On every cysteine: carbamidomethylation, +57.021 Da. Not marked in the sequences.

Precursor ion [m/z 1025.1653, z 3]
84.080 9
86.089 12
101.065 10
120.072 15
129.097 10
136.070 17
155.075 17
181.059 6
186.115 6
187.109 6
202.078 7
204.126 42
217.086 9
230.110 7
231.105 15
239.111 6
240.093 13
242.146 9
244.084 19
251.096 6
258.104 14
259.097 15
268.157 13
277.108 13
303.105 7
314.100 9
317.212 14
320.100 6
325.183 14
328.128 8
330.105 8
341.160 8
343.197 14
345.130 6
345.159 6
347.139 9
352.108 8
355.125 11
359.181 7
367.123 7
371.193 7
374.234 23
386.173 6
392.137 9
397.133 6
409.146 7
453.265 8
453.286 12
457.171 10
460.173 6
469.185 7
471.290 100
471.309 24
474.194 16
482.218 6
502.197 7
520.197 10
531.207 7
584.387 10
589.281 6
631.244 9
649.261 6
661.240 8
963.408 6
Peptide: YSNEEASSIIQQFEDQFSEQEIPGIGK
Assignment confidence: 0.60
Runners-up: none in contention
Matched peaks: K-NH3 immonium 84.080, y2-NH3 187.109, y3 317.212, b3-H2O 347.139, int(QEI) 371.193, y4 374.234, y5 471.290, y6 584.387, b9-H2O 963.408

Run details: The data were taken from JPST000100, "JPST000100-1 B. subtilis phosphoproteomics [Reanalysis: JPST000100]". Species: Bacillus subtilis. Sample conditions: extract: phosphopeptide enrichment. Proteolytic enzyme: trypsin. Acquisition instrument: TripleTOF 5600.